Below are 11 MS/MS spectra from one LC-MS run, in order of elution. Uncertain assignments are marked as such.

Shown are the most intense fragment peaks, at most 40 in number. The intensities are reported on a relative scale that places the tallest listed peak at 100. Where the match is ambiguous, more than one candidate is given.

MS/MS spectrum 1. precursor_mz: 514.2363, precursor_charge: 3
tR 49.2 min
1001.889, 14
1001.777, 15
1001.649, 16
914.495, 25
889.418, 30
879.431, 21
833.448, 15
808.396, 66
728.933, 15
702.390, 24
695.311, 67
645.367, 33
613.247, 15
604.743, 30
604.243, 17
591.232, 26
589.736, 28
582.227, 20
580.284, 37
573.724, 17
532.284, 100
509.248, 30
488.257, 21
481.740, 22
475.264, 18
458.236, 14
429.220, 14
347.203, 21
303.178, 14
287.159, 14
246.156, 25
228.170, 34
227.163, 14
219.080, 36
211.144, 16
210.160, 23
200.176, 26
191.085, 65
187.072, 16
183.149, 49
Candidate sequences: unknown

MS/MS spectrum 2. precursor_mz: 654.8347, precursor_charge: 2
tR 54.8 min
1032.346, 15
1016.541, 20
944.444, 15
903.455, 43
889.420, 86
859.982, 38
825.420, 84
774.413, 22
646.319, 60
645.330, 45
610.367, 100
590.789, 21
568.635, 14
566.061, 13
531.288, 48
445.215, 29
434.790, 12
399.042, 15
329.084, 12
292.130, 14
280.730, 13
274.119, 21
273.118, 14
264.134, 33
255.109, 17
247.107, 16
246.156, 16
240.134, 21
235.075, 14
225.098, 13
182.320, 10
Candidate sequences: no reliable match

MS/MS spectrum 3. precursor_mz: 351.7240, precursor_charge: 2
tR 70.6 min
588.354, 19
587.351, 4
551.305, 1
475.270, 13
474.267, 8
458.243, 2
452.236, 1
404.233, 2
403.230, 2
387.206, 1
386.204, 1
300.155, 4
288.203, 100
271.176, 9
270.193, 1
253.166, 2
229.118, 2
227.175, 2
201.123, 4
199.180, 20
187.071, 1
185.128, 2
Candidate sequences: no peptide assigned

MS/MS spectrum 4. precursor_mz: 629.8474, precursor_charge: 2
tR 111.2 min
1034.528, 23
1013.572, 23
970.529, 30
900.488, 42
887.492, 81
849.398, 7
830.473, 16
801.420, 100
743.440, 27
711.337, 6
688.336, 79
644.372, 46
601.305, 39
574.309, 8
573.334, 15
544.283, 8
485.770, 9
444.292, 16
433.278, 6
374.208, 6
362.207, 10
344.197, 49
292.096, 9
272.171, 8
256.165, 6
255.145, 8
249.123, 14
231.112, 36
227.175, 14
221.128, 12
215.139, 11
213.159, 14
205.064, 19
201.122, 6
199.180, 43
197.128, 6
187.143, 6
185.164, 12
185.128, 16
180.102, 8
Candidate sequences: unidentified

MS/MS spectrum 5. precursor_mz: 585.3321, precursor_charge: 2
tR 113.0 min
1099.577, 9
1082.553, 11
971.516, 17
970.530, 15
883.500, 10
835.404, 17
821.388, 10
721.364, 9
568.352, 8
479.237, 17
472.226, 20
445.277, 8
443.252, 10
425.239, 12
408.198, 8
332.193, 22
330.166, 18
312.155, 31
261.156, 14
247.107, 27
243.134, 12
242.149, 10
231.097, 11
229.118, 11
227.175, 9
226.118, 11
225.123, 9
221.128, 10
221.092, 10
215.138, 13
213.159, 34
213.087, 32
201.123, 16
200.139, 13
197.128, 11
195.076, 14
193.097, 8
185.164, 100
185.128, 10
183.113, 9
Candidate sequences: unassigned

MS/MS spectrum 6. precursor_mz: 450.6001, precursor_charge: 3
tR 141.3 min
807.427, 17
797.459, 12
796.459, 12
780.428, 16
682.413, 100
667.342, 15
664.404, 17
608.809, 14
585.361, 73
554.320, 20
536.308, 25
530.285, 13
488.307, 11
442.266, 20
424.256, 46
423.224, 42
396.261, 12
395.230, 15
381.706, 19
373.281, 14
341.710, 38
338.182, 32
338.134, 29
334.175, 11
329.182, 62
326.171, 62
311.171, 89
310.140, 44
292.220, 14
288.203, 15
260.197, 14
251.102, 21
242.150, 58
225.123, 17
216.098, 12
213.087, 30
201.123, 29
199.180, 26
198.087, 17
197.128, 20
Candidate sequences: not identified

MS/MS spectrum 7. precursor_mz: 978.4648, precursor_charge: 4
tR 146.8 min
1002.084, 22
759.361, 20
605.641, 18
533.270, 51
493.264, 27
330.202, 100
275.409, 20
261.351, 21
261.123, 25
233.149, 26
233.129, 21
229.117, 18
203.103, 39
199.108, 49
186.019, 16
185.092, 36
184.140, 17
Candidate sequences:
* TTSEGSIDPYSGKPEPDYANLKKPGFFNM(ox)TEYPTL [low, 60%]
* none of these [low, 40%]
Fragment annotation: 185.09 = b2-H2O | 199.11 = internal PT | 203.10 = b2 | 229.12 = internal ID | 233.13 = internal PY-CO | 233.15 = y2 | 261.12 = internal PY | 330.20 = y3 | 493.26 = y4 | 533.27 = internal PYSGK

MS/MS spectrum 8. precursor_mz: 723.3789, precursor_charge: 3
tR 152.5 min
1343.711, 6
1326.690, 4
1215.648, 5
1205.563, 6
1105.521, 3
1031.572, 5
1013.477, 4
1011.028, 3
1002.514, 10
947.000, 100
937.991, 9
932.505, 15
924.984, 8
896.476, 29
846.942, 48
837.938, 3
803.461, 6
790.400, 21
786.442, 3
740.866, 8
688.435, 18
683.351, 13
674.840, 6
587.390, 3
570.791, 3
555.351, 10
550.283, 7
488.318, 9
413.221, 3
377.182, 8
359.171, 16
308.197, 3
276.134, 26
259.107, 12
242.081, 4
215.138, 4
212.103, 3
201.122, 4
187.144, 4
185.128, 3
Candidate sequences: no reliable match

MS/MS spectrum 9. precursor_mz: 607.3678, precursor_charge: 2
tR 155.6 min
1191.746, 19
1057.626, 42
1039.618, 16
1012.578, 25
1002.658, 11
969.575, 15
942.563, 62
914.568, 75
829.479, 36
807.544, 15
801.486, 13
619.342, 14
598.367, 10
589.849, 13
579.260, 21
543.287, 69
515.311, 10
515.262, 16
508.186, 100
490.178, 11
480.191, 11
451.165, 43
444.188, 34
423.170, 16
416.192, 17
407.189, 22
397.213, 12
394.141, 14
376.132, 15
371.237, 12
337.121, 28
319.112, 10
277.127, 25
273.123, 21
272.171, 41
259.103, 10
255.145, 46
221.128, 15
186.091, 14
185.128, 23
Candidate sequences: no reliable match

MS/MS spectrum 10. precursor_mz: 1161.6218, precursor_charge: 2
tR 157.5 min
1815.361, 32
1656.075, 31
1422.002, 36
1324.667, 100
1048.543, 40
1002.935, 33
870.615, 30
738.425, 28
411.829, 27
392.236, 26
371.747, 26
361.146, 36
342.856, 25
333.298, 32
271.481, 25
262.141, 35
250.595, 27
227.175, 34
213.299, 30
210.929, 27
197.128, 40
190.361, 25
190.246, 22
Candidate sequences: no reliable match

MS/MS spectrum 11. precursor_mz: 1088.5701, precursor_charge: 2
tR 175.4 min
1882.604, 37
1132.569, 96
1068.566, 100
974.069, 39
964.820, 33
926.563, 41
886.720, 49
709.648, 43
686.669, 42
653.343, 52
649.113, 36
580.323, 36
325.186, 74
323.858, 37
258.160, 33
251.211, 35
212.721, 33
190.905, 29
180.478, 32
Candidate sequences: no confident match

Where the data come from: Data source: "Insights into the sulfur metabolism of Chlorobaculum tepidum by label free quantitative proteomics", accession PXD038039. The sample was sourced from Chlorobaculum tepidum TLS. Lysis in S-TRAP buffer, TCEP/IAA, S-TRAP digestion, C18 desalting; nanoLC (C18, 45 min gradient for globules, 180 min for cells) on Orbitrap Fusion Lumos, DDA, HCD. Recorded for this sample: material: whole cell lysate; time: 40 hours post incubation. The peptides come from proteins digested with trypsin. Fragment ions were generated by HCD.